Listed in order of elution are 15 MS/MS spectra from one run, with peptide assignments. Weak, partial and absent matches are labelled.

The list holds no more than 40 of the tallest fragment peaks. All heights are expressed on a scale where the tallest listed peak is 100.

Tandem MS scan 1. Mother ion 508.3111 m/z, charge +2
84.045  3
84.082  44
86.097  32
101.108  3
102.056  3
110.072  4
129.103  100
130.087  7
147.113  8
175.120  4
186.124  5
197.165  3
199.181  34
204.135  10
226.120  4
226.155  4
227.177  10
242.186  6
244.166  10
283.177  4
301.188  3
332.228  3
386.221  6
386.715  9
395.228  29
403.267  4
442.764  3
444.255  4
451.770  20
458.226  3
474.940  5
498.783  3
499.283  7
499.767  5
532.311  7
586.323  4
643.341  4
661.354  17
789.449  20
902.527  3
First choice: ILKEEAKGK
P(correct): 99%
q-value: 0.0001
Assigned peaks:
84.045  3 Imm-E-H2O
84.082  44 Imm-K-NH3
86.097  32 Imm-L/I
101.108  3 Imm-K
102.056  3 Imm-E
110.072  4 unassigned
129.103  100 y1-H2O
130.087  7 y1-NH3
147.113  8 y1
175.120  4 unassigned
186.124  5 y2-H2O
197.165  3 unassigned
199.181  34 a2
204.135  10 y2
226.120  4 unassigned
226.155  4 unassigned
227.177  10 b2
242.186  6 internal LK
244.166  10 unassigned
283.177  4 unassigned
301.188  3 unassigned
332.228  3 y3
386.221  6 y7-H2O(2+)
386.715  9 y7-NH3(2+)
395.228  29 y7(2+)
403.267  4 y4
442.764  3 y8-H2O(2+)
444.255  4 unassigned
451.770  20 y8(2+)
458.226  3 internal KEEA
474.940  5 unassigned
498.783  3 unassigned
499.283  7 unassigned
499.767  5 unassigned
532.311  7 y5
586.323  4 unassigned
643.341  4 y6-H2O
661.354  17 y6
789.449  20 y7
902.527  3 y8

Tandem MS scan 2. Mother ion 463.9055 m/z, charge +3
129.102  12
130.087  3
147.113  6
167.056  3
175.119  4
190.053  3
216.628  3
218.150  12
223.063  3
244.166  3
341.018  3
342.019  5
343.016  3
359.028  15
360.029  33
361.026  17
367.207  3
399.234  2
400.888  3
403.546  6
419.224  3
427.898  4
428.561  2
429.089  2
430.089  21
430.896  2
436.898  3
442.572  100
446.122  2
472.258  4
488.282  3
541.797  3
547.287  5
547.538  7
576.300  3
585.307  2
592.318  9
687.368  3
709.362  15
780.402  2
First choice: (ac)-M(ox)TRGNQRELAR
P(correct): 90%
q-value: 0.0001
Assigned peaks:
129.102  12 unassigned
130.087  3 unassigned
147.113  6 unassigned
167.056  3 unassigned
175.119  4 y1
190.053  3 b1
216.628  3 unassigned
218.150  12 unassigned
223.063  3 unassigned
244.166  3 unassigned
341.018  3 unassigned
342.019  5 unassigned
343.016  3 unassigned
359.028  15 unassigned
360.029  33 unassigned
361.026  17 unassigned
367.207  3 y9(3+)
399.234  2 unassigned
400.888  3 y10(3+)
403.546  6 unassigned
419.224  3 unassigned
427.898  4 unassigned
428.561  2 unassigned
429.089  2 unassigned
430.089  21 unassigned
430.896  2 unassigned
436.898  3 unassigned
442.572  100 p-CH4SO(3+)
446.122  2 unassigned
472.258  4 y8(2+)
488.282  3 y4
541.797  3 y9-NH3(2+)
547.287  5 unassigned
547.538  7 unassigned
576.300  3 unassigned
585.307  2 unassigned
592.318  9 y10-NH3(2+)
687.368  3 unassigned
709.362  15 unassigned
780.402  2 unassigned

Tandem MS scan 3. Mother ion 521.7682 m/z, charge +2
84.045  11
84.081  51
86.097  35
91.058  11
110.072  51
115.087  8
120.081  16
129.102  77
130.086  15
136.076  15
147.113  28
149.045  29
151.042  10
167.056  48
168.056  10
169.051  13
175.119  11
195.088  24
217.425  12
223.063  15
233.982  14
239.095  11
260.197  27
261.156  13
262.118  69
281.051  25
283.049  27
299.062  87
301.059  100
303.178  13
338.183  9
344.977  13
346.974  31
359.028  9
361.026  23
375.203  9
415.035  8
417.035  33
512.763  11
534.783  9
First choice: HGTPFLEGGK
P(correct): 90%
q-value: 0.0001
Assigned peaks:
84.045  11 Imm-E-H2O
84.081  51 Imm-K-NH3
86.097  35 Imm-L/I
91.058  11 unassigned
110.072  51 Imm-H
115.087  8 unassigned
120.081  16 Imm-F
129.102  77 y1-H2O
130.086  15 y1-NH3
136.076  15 unassigned
147.113  28 y1
149.045  29 unassigned
151.042  10 unassigned
167.056  48 unassigned
168.056  10 unassigned
169.051  13 unassigned
175.119  11 unassigned
195.088  24 b2
217.425  12 unassigned
223.063  15 unassigned
233.982  14 unassigned
239.095  11 unassigned
260.197  27 unassigned
261.156  13 y3
262.118  69 unassigned
281.051  25 unassigned
283.049  27 unassigned
299.062  87 unassigned
301.059  100 unassigned
303.178  13 unassigned
338.183  9 unassigned
344.977  13 unassigned
346.974  31 unassigned
359.028  9 unassigned
361.026  23 unassigned
375.203  9 unassigned
415.035  8 unassigned
417.035  33 unassigned
512.763  11 p-H2O(2+)
534.783  9 unassigned

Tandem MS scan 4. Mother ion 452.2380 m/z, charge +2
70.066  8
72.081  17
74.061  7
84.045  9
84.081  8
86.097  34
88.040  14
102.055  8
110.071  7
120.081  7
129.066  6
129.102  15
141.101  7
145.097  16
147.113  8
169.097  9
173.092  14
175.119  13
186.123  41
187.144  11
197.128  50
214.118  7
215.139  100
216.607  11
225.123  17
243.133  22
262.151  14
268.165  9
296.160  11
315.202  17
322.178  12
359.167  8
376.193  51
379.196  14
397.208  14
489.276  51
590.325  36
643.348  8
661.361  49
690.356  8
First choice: NVNFNPAK
P(correct): 90%
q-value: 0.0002
Assigned peaks:
70.066  8 Imm-P
72.081  17 Imm-V
74.061  7 unassigned
84.045  9 unassigned
84.081  8 Imm-K-NH3
86.097  34 unassigned
88.040  14 unassigned
102.055  8 unassigned
110.071  7 unassigned
120.081  7 Imm-F
129.066  6 unassigned
129.102  15 y1-H2O
141.101  7 unassigned
145.097  16 unassigned
147.113  8 y1
169.097  9 unassigned
173.092  14 unassigned
175.119  13 unassigned
186.123  41 a2
187.144  11 unassigned
197.128  50 unassigned
214.118  7 b2
215.139  100 unassigned
216.607  11 unassigned
225.123  17 unassigned
243.133  22 unassigned
262.151  14 unassigned
268.165  9 unassigned
296.160  11 unassigned
315.202  17 y3
322.178  12 unassigned
359.167  8 unassigned
376.193  51 unassigned
379.196  14 unassigned
397.208  14 unassigned
489.276  51 unassigned
590.325  36 unassigned
643.348  8 unassigned
661.361  49 unassigned
690.356  8 y6
Further peaks fit a co-eluting peptide: ELATLNSR [z=2] - y1 175.12; b2 243.13; y2 262.15; y3 376.19; y4 489.28; y5 590.33; y6 661.36

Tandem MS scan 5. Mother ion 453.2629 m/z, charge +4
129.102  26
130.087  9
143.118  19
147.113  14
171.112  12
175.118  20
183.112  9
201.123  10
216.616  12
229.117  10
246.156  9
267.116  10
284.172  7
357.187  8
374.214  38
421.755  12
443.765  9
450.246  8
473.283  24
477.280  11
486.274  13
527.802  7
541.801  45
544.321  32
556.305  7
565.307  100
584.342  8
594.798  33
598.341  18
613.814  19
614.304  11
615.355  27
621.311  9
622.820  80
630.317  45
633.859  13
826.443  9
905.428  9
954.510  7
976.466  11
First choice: KQLVAREQEIAAVQAR
P(correct): 99%
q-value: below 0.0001
Assigned peaks:
129.102  26 unassigned
130.087  9 unassigned
143.118  19 unassigned
147.113  14 unassigned
171.112  12 unassigned
175.118  20 y1
183.112  9 unassigned
201.123  10 unassigned
216.616  12 unassigned
229.117  10 unassigned
246.156  9 y2
267.116  10 unassigned
284.172  7 unassigned
357.187  8 y3-NH3
374.214  38 y3
421.755  12 unassigned
443.765  9 unassigned
450.246  8 unassigned
473.283  24 y4
477.280  11 b8(2+)
486.274  13 unassigned
527.802  7 unassigned
541.801  45 b9(2+)
544.321  32 y5
556.305  7 unassigned
565.307  100 unassigned
584.342  8 unassigned
594.798  33 unassigned
598.341  18 b10(2+)
613.814  19 unassigned
614.304  11 unassigned
615.355  27 y6
621.311  9 unassigned
622.820  80 unassigned
630.317  45 unassigned
633.859  13 b11(2+)
826.443  9 unassigned
905.428  9 unassigned
954.510  7 unassigned
976.466  11 unassigned

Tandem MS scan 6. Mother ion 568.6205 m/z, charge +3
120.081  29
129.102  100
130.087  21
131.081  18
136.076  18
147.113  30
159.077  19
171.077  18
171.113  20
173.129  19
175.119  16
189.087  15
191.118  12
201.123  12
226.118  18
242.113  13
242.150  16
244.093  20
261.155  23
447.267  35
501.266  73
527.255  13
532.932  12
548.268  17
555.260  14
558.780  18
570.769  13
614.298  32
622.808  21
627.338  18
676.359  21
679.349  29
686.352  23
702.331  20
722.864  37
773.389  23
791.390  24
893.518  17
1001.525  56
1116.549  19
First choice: ASTSLQDPLDKTGENK
P(correct): 99%
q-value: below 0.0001
Assigned peaks:
120.081  29 unassigned
129.102  100 y1-H2O
130.087  21 y1-NH3
131.081  18 y2(2+)
136.076  18 unassigned
147.113  30 y1
159.077  19 b2
171.077  18 internal ST-H2O
171.113  20 unassigned
173.129  19 internal SL-CO
175.119  16 unassigned
189.087  15 internal ST
191.118  12 unassigned
201.123  12 internal SL
226.118  18 unassigned
242.113  13 b3-H2O
242.150  16 internal LQ
244.093  20 internal QD
261.155  23 y2
447.267  35 unassigned
501.266  73 y9(2+)
527.255  13 unassigned
532.932  12 unassigned
548.268  17 y5
555.260  14 unassigned
558.780  18 y10(2+)
570.769  13 unassigned
614.298  32 y11-NH3(2+)
622.808  21 y11(2+)
627.338  18 unassigned
676.359  21 y6
679.349  29 y12(2+)
686.352  23 unassigned
702.331  20 unassigned
722.864  37 y13(2+)
773.389  23 y14(2+)
791.390  24 y7
893.518  17 unassigned
1001.525  56 y9
1116.549  19 y10

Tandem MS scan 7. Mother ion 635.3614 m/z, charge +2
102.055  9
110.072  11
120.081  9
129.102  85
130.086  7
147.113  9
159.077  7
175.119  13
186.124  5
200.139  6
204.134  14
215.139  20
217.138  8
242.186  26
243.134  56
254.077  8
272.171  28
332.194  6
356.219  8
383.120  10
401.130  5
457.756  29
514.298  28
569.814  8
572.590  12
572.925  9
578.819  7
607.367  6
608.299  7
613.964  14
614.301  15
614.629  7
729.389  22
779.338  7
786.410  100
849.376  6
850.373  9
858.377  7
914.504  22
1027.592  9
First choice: IELKGPENTLR
P(correct): 99%
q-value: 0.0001
Assigned peaks:
102.055  9 Imm-E
110.072  11 unassigned
120.081  9 unassigned
129.102  85 unassigned
130.086  7 unassigned
147.113  9 unassigned
159.077  7 unassigned
175.119  13 y1
186.124  5 internal KG
200.139  6 unassigned
204.134  14 unassigned
215.139  20 a2
217.138  8 unassigned
242.186  26 internal LK
243.134  56 b2
254.077  8 unassigned
272.171  28 unassigned
332.194  6 unassigned
356.219  8 b3
383.120  10 unassigned
401.130  5 unassigned
457.756  29 y8(2+)
514.298  28 y9(2+)
569.814  8 y10-H2O(2+)
572.590  12 unassigned
572.925  9 unassigned
578.819  7 y10(2+)
607.367  6 unassigned
608.299  7 unassigned
613.964  14 unassigned
614.301  15 unassigned
614.629  7 unassigned
729.389  22 y6
779.338  7 unassigned
786.410  100 y7
849.376  6 unassigned
850.373  9 unassigned
858.377  7 unassigned
914.504  22 y8
1027.592  9 y9

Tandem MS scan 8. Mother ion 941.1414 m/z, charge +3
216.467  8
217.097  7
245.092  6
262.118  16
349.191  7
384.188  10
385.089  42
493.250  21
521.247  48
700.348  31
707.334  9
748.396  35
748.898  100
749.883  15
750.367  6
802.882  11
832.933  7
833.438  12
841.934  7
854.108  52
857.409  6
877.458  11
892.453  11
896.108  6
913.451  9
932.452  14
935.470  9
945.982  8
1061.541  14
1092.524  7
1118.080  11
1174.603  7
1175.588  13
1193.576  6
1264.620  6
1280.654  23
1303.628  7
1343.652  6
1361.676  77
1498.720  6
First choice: FNPDLSKEHAPIRSSLNSQPPTEEK
P(correct): 90%
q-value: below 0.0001
Assigned peaks:
216.467  8 unassigned
217.097  7 unassigned
245.092  6 b2-NH3
262.118  16 b2
349.191  7 unassigned
384.188  10 unassigned
385.089  42 unassigned
493.250  21 unassigned
521.247  48 unassigned
700.348  31 y6
707.334  9 unassigned
748.396  35 unassigned
748.898  100 unassigned
749.883  15 unassigned
750.367  6 unassigned
802.882  11 unassigned
832.933  7 y15-H2O(2+)
833.438  12 y15-NH3(2+)
841.934  7 y15(2+)
854.108  52 y23(3+)
857.409  6 unassigned
877.458  11 y16(2+)
892.453  11 unassigned
896.108  6 unassigned
913.451  9 b8-H2O
932.452  14 unassigned
935.470  9 p-NH3(3+)
945.982  8 y17(2+)
1061.541  14 b19(2+)
1092.524  7 unassigned
1118.080  11 y20(2+)
1174.603  7 y21(2+)
1175.588  13 unassigned
1193.576  6 unassigned
1264.620  6 b23-H2O(2+)
1280.654  23 y23(2+)
1303.628  7 unassigned
1343.652  6 unassigned
1361.676  77 unassigned
1498.720  6 unassigned

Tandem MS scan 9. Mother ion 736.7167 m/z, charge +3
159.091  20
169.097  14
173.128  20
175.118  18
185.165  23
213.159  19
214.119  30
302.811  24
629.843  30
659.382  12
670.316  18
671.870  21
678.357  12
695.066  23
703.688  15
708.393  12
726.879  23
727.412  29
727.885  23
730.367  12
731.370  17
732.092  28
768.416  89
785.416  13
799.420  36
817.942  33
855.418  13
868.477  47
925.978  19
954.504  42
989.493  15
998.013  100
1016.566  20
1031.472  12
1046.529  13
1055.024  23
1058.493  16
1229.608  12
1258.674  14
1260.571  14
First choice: VNSGDTVGSSLLRHPSPELSR
P(correct): 90%
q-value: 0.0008
Assigned peaks:
159.091  20 unassigned
169.097  14 unassigned
173.128  20 unassigned
175.118  18 y1
185.165  23 unassigned
213.159  19 unassigned
214.119  30 b2
302.811  24 unassigned
629.843  30 unassigned
659.382  12 unassigned
670.316  18 unassigned
671.870  21 unassigned
678.357  12 unassigned
695.066  23 unassigned
703.688  15 y20(3+)
708.393  12 unassigned
726.879  23 unassigned
727.412  29 unassigned
727.885  23 unassigned
730.367  12 unassigned
731.370  17 unassigned
732.092  28 unassigned
768.416  89 y14(2+)
785.416  13 y7
799.420  36 unassigned
817.942  33 y15(2+)
855.418  13 unassigned
868.477  47 y16(2+)
925.978  19 y17(2+)
954.504  42 y18(2+)
989.493  15 y19-NH3(2+)
998.013  100 y19(2+)
1016.566  20 unassigned
1031.472  12 unassigned
1046.529  13 y20-NH3(2+)
1055.024  23 y20(2+)
1058.493  16 unassigned
1229.608  12 unassigned
1258.674  14 unassigned
1260.571  14 unassigned

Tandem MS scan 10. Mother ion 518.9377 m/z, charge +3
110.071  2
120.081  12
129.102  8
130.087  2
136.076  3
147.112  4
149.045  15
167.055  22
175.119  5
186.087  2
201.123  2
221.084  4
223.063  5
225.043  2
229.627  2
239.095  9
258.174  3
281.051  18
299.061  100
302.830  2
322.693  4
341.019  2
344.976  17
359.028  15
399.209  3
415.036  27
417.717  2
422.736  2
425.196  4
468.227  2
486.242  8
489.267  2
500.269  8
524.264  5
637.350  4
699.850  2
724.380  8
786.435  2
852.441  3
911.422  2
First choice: (pyro)-QSNLREAEEALRR
P(correct): 90%
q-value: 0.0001
Assigned peaks:
110.071  2 unassigned
120.081  12 unassigned
129.102  8 unassigned
130.087  2 unassigned
136.076  3 unassigned
147.112  4 unassigned
149.045  15 unassigned
167.055  22 unassigned
175.119  5 y1
186.087  2 unassigned
201.123  2 unassigned
221.084  4 unassigned
223.063  5 unassigned
225.043  2 unassigned
229.627  2 unassigned
239.095  9 unassigned
258.174  3 y4(2+)
281.051  18 unassigned
299.061  100 unassigned
302.830  2 unassigned
322.693  4 y5(2+)
341.019  2 unassigned
344.976  17 unassigned
359.028  15 unassigned
399.209  3 unassigned
415.036  27 unassigned
417.717  2 unassigned
422.736  2 y7(2+)
425.196  4 unassigned
468.227  2 unassigned
486.242  8 unassigned
489.267  2 unassigned
500.269  8 unassigned
524.264  5 unassigned
637.350  4 unassigned
699.850  2 unassigned
724.380  8 unassigned
786.435  2 unassigned
852.441  3 unassigned
911.422  2 b8

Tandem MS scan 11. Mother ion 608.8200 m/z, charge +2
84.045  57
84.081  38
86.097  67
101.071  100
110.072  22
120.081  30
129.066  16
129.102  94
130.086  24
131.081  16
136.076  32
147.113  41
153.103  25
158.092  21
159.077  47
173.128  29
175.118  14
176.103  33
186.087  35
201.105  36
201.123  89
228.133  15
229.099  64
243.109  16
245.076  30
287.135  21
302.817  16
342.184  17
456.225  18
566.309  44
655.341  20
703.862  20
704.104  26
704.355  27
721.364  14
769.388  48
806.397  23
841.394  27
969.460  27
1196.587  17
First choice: DELWRIQEK
P(correct): 90%
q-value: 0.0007
Assigned peaks:
84.045  57 Imm-E-H2O
84.081  38 Imm-K-NH3
86.097  67 Imm-L/I
101.071  100 Imm-Q
110.072  22 unassigned
120.081  30 unassigned
129.066  16 unassigned
129.102  94 y1-H2O
130.086  24 y1-NH3
131.081  16 unassigned
136.076  32 unassigned
147.113  41 y1
153.103  25 unassigned
158.092  21 unassigned
159.077  47 unassigned
173.128  29 unassigned
175.118  14 unassigned
176.103  33 unassigned
186.087  35 unassigned
201.105  36 unassigned
201.123  89 unassigned
228.133  15 unassigned
229.099  64 unassigned
243.109  16 unassigned
245.076  30 b2
287.135  21 unassigned
302.817  16 unassigned
342.184  17 unassigned
456.225  18 unassigned
566.309  44 unassigned
655.341  20 unassigned
703.862  20 unassigned
704.104  26 unassigned
704.355  27 unassigned
721.364  14 unassigned
769.388  48 unassigned
806.397  23 unassigned
841.394  27 unassigned
969.460  27 unassigned
1196.587  17 unassigned
Further peaks fit a co-eluting peptide: TGQPMINLYTDRETGK [z=3] - b2 159.08; b3 287.14; y7 806.40; y8 969.46; y10 1196.59

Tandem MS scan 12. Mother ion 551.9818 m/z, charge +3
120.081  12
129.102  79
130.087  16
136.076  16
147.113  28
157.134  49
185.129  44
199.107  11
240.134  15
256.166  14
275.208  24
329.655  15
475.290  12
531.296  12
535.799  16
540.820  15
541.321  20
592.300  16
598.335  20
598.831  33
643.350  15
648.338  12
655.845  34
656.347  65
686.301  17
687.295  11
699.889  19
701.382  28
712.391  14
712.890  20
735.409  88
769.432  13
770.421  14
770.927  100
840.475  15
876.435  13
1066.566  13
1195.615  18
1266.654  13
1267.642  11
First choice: IAALWRELPEAEKK
P(correct): 99%
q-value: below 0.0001
Assigned peaks:
120.081  12 unassigned
129.102  79 y1-H2O
130.087  16 y1-NH3
136.076  16 unassigned
147.113  28 y1
157.134  49 a2
185.129  44 b2
199.107  11 unassigned
240.134  15 unassigned
256.166  14 b3
275.208  24 y2
329.655  15 unassigned
475.290  12 y4
531.296  12 unassigned
535.799  16 unassigned
540.820  15 unassigned
541.321  20 unassigned
592.300  16 unassigned
598.335  20 unassigned
598.831  33 unassigned
643.350  15 y10(2+)
648.338  12 unassigned
655.845  34 unassigned
656.347  65 unassigned
686.301  17 unassigned
687.295  11 unassigned
699.889  19 y11(2+)
701.382  28 y6
712.391  14 unassigned
712.890  20 unassigned
735.409  88 y12(2+)
769.432  13 unassigned
770.421  14 unassigned
770.927  100 y13(2+)
840.475  15 b7
876.435  13 unassigned
1066.566  13 unassigned
1195.615  18 unassigned
1266.654  13 unassigned
1267.642  11 unassigned

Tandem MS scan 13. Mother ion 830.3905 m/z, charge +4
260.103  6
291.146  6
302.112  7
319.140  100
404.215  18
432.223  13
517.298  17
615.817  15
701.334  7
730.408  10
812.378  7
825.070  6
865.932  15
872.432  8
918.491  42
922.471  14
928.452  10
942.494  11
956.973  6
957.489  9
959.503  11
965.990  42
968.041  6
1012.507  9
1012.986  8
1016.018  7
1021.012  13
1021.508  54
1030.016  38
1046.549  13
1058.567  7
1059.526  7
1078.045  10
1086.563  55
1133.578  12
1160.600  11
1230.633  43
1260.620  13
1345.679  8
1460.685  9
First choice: IKAEVEEEMEEEEAEEEQVVEEEPTVKK
P(correct): 60%
Assigned peaks:
260.103  6 unassigned
291.146  6 unassigned
302.112  7 unassigned
319.140  100 unassigned
404.215  18 unassigned
432.223  13 unassigned
517.298  17 unassigned
615.817  15 unassigned
701.334  7 unassigned
730.408  10 unassigned
812.378  7 unassigned
825.070  6 unassigned
865.932  15 unassigned
872.432  8 y15(2+)
918.491  42 unassigned
922.471  14 unassigned
928.452  10 b8
942.494  11 y8-NH3
956.973  6 unassigned
957.489  9 unassigned
959.503  11 y8
965.990  42 unassigned
968.041  6 unassigned
1012.507  9 unassigned
1012.986  8 unassigned
1016.018  7 unassigned
1021.012  13 unassigned
1021.508  54 unassigned
1030.016  38 unassigned
1046.549  13 unassigned
1058.567  7 y9
1059.526  7 unassigned
1078.045  10 unassigned
1086.563  55 unassigned
1133.578  12 unassigned
1160.600  11 unassigned
1230.633  43 unassigned
1260.620  13 unassigned
1345.679  8 unassigned
1460.685  9 unassigned

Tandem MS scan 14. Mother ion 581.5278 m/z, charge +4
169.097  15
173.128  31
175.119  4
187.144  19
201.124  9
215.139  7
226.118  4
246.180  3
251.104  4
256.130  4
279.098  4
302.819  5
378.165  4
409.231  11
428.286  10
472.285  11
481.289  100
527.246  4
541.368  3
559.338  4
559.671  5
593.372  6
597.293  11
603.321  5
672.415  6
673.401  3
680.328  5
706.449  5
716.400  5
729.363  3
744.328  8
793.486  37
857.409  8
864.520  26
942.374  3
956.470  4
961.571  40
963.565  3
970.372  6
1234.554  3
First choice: TIIDMSSANGVDYVIM(ox)GMPHR
P(correct): 85%
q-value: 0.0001
Assigned peaks:
169.097  15 unassigned
173.128  31 unassigned
175.119  4 y1
187.144  19 a2
201.124  9 unassigned
215.139  7 b2
226.118  4 unassigned
246.180  3 unassigned
251.104  4 unassigned
256.130  4 unassigned
279.098  4 unassigned
302.819  5 unassigned
378.165  4 unassigned
409.231  11 y3
428.286  10 unassigned
472.285  11 unassigned
481.289  100 unassigned
527.246  4 unassigned
541.368  3 unassigned
559.338  4 unassigned
559.671  5 unassigned
593.372  6 unassigned
597.293  11 y5
603.321  5 unassigned
672.415  6 unassigned
673.401  3 unassigned
680.328  5 y6-CH4SO
706.449  5 unassigned
716.400  5 unassigned
729.363  3 unassigned
744.328  8 y6
793.486  37 unassigned
857.409  8 y7
864.520  26 unassigned
942.374  3 unassigned
956.470  4 y8
961.571  40 unassigned
963.565  3 unassigned
970.372  6 unassigned
1234.554  3 y10
Further peaks fit a co-eluting peptide: SLPASLSFLVK [z=2] - b2 201.12; y2 246.18; y6 706.45; y7 793.49; y8 864.52; y9 961.57

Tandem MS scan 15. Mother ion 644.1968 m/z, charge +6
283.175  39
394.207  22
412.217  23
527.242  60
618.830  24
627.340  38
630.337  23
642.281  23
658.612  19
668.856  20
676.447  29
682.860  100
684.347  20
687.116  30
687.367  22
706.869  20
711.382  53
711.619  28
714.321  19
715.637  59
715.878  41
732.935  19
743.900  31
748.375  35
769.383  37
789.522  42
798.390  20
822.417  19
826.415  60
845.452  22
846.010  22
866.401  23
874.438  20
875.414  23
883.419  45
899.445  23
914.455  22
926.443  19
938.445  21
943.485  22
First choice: MQRLTLEHLNQMVGIEYILLHAQEPILFIIRK
P(correct): 90%
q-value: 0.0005
Assigned peaks:
283.175  39 unassigned
394.207  22 unassigned
412.217  23 unassigned
527.242  60 unassigned
618.830  24 b10(2+)
627.340  38 unassigned
630.337  23 b5
642.281  23 unassigned
658.612  19 unassigned
668.856  20 unassigned
676.447  29 y5
682.860  100 b11(2+)
684.347  20 unassigned
687.116  30 unassigned
687.367  22 unassigned
706.869  20 unassigned
711.382  53 unassigned
711.619  28 unassigned
714.321  19 unassigned
715.637  59 unassigned
715.878  41 unassigned
732.935  19 y12(2+)
743.900  31 unassigned
748.375  35 b12(2+)
769.383  37 unassigned
789.522  42 y6
798.390  20 unassigned
822.417  19 unassigned
826.415  60 b14(2+)
845.452  22 unassigned
846.010  22 y14(2+)
866.401  23 unassigned
874.438  20 b15-NH3(2+)
875.414  23 unassigned
883.419  45 unassigned
899.445  23 unassigned
914.455  22 unassigned
926.443  19 unassigned
938.445  21 unassigned
943.485  22 unassigned

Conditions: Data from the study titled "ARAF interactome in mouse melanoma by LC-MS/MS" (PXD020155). Source species: Mus musculus. Experimental condition: strain: NRAS-mutated mouse melanoma cells; material: cultured melanoma cells; medium: HAM F-12 with 10% fetal bovine serum; extract: anti-ARAF immunoprecipitation, on-bead tryptic digest. enzyme=trypsin. Acquisition: HCD on Q Exactive HF-X.